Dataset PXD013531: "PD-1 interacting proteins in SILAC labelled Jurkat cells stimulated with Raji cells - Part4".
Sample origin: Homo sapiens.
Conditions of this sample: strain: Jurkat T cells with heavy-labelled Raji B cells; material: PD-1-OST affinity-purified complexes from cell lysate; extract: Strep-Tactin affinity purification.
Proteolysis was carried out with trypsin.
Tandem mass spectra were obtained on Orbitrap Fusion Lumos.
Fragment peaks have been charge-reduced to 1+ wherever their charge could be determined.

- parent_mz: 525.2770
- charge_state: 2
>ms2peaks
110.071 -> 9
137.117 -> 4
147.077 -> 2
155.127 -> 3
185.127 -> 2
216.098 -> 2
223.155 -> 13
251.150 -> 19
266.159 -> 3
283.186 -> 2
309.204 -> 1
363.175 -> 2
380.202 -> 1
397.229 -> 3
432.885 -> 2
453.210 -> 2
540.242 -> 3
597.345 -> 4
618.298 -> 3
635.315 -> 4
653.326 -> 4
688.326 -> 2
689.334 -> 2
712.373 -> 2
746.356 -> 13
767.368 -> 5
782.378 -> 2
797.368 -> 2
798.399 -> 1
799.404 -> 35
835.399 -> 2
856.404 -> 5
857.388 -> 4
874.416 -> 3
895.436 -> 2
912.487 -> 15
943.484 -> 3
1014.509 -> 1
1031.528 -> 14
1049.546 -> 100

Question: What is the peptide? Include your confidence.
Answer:
#1 HLSDSINQK[+8.0142] - 99%

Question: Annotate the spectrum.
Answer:
- y1, 155.127
- y2, 283.186
- y3, 397.229
- y5, 597.345
- y6, 712.373
- y7, 799.404
- y8, 912.487
- b2, 251.150
- b4, 453.210
- b5, 540.242
- b6, 653.326
- b7, 767.368
- y1-H2O, 137.117
- y2-NH3, 266.159
- y3-NH3, 380.202
- y7-NH3, 782.378
- b6-H2O, 635.315
- a2, 223.155
- p, 1049.546
- H immonium, 110.071

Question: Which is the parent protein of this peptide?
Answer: Mitochondrial inner membrane m-AAA protease component AFG3L2 (AFG3L2, Q9Y4W6), residues 535 to 543.

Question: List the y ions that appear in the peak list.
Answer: y1, y2, y3, y5, y6, y7 and y8.